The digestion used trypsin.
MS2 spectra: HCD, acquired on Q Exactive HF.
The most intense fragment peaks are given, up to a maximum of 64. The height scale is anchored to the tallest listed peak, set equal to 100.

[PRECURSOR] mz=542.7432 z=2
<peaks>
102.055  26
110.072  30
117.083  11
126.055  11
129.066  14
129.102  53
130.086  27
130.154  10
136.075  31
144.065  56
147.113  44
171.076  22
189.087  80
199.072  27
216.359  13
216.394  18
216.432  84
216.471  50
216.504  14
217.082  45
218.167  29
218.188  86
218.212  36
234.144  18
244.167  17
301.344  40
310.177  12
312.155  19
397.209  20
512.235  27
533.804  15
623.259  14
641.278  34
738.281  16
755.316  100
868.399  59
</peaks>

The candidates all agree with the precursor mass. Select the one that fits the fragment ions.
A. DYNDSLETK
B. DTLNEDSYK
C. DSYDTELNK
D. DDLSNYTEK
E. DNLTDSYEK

B, that is, DTLNEDSYK.

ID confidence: secure
Peak assignments:
y6+ 755.316
a2+ 189.087
y7+ 868.399
y1-H2O+ 129.102
b2+ 217.082
y1+ 147.113
y5+ 641.278
imm Y 136.075
y1-NH3+ 130.086
b2-H2O+ 199.072
y4+ 512.235
imm E 102.055
y3+ 397.209
b3-H2O+ 312.155
y2+ 310.177